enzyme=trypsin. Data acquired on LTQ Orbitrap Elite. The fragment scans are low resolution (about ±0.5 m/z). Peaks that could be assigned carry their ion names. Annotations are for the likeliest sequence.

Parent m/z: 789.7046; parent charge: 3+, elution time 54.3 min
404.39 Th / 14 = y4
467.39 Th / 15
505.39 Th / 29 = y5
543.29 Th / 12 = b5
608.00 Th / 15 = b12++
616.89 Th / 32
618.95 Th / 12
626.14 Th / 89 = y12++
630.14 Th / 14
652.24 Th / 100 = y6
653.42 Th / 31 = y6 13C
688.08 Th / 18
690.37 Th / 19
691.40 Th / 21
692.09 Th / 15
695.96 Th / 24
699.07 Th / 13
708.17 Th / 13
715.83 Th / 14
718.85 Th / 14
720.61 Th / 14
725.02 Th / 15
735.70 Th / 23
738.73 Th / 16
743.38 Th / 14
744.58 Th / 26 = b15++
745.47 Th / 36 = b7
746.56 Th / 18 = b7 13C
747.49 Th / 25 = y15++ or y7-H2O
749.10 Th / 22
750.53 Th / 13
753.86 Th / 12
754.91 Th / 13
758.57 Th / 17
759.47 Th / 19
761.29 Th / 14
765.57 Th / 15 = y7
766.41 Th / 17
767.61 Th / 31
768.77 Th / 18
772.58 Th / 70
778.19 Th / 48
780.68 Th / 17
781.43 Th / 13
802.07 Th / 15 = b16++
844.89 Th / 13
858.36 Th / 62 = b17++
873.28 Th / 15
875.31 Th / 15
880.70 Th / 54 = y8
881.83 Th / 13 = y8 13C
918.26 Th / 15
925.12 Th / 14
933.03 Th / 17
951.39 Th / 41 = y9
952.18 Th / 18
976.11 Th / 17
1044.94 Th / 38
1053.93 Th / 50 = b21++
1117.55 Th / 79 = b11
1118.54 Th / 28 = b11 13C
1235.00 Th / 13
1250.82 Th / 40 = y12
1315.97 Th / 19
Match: KAIDDSDEAGDPTTADIFTAASR 99%
Theoretical neutral mass: 2366.0874 Da
Explained intensity: 49%
Bonds covered: 11 of 22
Neutral mass: 2366.092 Da
Residues whose order the peaks leave open: K1-D5, S6-D7, E8-D11, S22-R23